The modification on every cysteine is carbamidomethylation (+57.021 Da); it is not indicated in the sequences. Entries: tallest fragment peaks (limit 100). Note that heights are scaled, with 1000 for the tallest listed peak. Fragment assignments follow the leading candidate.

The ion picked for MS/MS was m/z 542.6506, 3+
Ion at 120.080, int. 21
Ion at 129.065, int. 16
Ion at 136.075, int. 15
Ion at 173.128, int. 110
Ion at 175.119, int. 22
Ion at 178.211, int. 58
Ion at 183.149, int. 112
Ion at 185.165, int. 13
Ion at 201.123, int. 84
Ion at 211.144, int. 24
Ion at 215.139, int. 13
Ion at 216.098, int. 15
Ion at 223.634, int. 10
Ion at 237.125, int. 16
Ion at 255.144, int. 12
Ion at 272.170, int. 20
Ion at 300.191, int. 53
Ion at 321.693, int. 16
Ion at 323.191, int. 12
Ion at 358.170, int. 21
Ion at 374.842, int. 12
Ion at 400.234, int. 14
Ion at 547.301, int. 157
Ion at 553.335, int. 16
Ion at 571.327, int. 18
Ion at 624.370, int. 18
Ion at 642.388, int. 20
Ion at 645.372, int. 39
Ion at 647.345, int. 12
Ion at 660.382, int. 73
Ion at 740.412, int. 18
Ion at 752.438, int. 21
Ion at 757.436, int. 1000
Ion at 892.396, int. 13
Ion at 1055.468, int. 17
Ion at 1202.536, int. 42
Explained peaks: 175.119: y1; 272.170: y2; 400.234: y3; 547.301: y4; 660.382: y5; 757.436: y6; 201.123: b2; 300.191: b3; 642.388: b7; 255.144: y2-NH3; 740.412: y6-NH3; 553.335: b6-H2O; 624.370: b7-H2O; 752.438: b8-H2O; 173.128: a2; 129.065: internal GA; 183.149: internal PI-CO; 211.144: internal PI; 215.139: internal LT; 358.170: internal TGAQ; 120.080: Imm-F
Top candidate: TVVLTGAQVPIFQPR (confidence 99%)
Modified residues: none | Precursor error: -0.1 ppm | Intensity explained: 86% | Protein: asparaginase (LOC113503173, A0A7E5WJA0) | Observed mass: 1624.930 Da

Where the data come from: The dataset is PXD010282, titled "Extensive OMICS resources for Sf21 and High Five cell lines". Species in the dataset: Spodoptera frugiperda and Trichoplusia ni. Digestion was done with trypsin. The peak lists were processed by MaxQuant, which moves fragments of known charge to their 1+ m/z.